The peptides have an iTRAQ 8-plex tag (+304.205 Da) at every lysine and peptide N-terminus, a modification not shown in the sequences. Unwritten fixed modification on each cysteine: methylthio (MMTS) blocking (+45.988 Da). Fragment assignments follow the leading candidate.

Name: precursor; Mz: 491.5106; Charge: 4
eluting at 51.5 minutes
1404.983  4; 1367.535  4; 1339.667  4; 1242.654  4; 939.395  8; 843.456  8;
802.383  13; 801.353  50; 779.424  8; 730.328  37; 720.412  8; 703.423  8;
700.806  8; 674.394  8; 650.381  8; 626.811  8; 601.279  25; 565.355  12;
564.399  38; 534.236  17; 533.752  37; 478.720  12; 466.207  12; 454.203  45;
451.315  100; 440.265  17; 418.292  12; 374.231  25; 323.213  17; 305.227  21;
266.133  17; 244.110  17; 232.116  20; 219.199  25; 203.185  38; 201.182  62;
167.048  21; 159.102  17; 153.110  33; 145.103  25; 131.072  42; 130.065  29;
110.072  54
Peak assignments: 451.32 [y1], 564.40 [y2], 454.20 [b1], 601.28 [b2], 730.33 [b3], 801.35 [b4], 533.75 [b6^2], 110.07 [H immonium]
Possible identities:
1. CFEAHQWFLK (0.99)
Modified residues: only the fixed ones | Explained intensity: 39% | Bonds covered: 7 of 9 | Taxon: Homo sapiens | Order not shown by the fragments: H5-Q6, W7-F8

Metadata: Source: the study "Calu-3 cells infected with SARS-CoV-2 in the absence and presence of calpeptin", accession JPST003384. The biological material was derived from Homo sapiens. Sample details: strain: Calu-3; material: cells. Proteins were proteolysed with trypsin. Spectrometer: TripleTOF 5600.